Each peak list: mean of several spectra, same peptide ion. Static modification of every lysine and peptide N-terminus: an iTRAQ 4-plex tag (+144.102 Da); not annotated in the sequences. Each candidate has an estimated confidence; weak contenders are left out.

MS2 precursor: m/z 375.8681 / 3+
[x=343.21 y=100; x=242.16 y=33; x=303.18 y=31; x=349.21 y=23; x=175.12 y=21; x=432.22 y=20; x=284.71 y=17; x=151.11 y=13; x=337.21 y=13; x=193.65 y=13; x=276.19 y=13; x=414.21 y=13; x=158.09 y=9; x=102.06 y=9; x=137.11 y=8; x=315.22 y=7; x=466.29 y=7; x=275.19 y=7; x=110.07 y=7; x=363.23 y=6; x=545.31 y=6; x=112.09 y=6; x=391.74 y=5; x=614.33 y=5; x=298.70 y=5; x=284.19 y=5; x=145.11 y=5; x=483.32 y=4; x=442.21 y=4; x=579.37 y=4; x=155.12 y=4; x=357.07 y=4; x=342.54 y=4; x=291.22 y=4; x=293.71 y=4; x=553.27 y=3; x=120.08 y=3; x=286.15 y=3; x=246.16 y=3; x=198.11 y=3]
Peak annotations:
175.12	y1 +R
246.16	y2 +A
303.18	y3 +G
432.22	y4 +E
545.31	y5 +L
151.11	b1(2+) +R
158.09	y1-NH3
286.15	y3-NH3
414.21	y4-H2O
614.33	y6-H3PO4
483.32	b3-H3PO4
242.16	b3-H3PO4(2+)
298.70	b4-H3PO4(2+)
363.23	b5-H3PO4(2+)
391.74	b6-H3PO4(2+)
343.21	precursor-H3PO4(3+)
102.06	E immonium
112.09	R-NH3 immonium
145.11	intact tag
ID: RLS[+79.9663]LEGAR
Estimated confidence: 0.99
Mods: phosphorylation on S3 | Theoretical neutral mass: 1124.5825 Da | Explained intensity: 65% | Bond coverage: 6 of 7 | Protein: Uncharacterized protein C6orf132 homolog (Q91Z58) | Order not fixed by the main ion series: L2-S3

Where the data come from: The sample was taken from Mus musculus. Peptides were fragmented with HCD.